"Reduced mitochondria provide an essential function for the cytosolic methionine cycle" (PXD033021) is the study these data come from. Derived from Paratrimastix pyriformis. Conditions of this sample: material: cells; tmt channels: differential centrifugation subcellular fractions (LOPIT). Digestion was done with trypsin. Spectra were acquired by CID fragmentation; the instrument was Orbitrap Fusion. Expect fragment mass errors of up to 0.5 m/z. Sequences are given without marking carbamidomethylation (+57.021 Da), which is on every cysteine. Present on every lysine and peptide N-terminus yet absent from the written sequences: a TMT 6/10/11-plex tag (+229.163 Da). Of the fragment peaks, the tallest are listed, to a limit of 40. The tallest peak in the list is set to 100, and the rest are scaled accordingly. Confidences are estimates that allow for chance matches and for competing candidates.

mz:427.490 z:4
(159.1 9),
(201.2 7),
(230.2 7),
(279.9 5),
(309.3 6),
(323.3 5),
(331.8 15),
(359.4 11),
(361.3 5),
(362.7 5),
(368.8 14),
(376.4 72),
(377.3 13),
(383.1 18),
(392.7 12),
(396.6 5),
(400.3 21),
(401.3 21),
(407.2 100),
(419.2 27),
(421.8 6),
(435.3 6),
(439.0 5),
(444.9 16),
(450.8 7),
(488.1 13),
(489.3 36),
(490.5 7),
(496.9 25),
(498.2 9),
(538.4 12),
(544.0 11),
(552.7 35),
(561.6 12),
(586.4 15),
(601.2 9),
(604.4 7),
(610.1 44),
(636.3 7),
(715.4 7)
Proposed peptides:
* AVWEHNHDLK [confident]
Formula: C72[13C]8H121N19[15N]2O20
Theoretical neutral mass: 1705.9306 Da
Intensity explained: 67%
Bonds covered: 6 of 9
Protein: Hect e3 ubiquitin (PAPYR_5611, A0ABQ8UHC6)
Location: 933-942
Organism: Paratrimastix pyriformis
Observed mass: 1705.931 Da
Peak identities: 376.4 y1; 489.3 y2; 604.4 y3; 496.9 y6(2+); 331.8 y6(3+); 561.6 y7(2+); 400.3 b2; 586.4 b3; 715.4 b4; 552.7 b7(2+); 610.1 b8(2+); 407.2 b8(3+); 444.9 b9(3+); 368.8 b7(3+) or y7-H2O(3+); 159.1 Imm-W; 377.3 y1+i; 490.5 y2+i